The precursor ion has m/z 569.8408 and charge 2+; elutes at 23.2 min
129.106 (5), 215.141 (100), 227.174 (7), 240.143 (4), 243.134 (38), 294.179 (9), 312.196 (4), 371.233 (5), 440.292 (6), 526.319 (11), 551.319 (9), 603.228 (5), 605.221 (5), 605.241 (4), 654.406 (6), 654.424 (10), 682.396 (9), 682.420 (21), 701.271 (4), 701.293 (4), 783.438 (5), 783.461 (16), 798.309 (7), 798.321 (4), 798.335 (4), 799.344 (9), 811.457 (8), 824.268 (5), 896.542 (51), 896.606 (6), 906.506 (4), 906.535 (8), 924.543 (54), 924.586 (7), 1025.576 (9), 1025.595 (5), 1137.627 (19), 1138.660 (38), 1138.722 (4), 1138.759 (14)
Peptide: LLTPTSPTLPV [0.90]; alternatively ELLKPTELVP [0.05]
Different peptides fit this precursor.
Elemental formula: C53H91N11O16; Theoretical neutral mass: 1137.6645 Da; Mass error: +2.2 ppm; Share of listed intensity explained: 48%; Observed mass: 1137.667 Da
Peak identities for the first candidate:
129.106 5 none
215.141 100 y2
227.174 7 b2
240.143 4 none
243.134 38 none
294.179 9 none
312.196 4 none
371.233 5 none
440.292 6 none
526.319 11 b5
551.319 9 none
603.228 5 none
605.221 5 none
605.241 4 none
654.406 6 none
654.424 10 none
682.396 9 none
682.420 21 none
701.271 4 none
701.293 4 none
783.438 5 none
783.461 16 a8
798.309 7 none
798.321 4 none
798.335 4 none
799.344 9 none
811.457 8 b8
824.268 5 none
896.542 51 a9
896.606 6 none
906.506 4 none
906.535 8 b9-H2O
924.543 54 b9
924.586 7 none
1025.576 9 none
1025.595 5 y10
1137.627 19 none
1138.660 38 none
1138.722 4 none
1138.759 14 none

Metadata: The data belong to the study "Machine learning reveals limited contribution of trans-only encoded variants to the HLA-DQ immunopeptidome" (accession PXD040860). organism=Homo sapiens. Conditions of this sample: run type: fraction series; strain: IHW09084; material: HLA-homozygous B lymphoblastoid cells; medium: RPMI with 15% fetal bovine serum and sodium pyruvate; extract: HLA-DQ-bound peptides (SPVL3 antibody affinity eluate); fraction: RP-HPLC fraction 21. Protease treatment was omitted before the peptides were measured. These spectra were measured on TripleTOF 5600.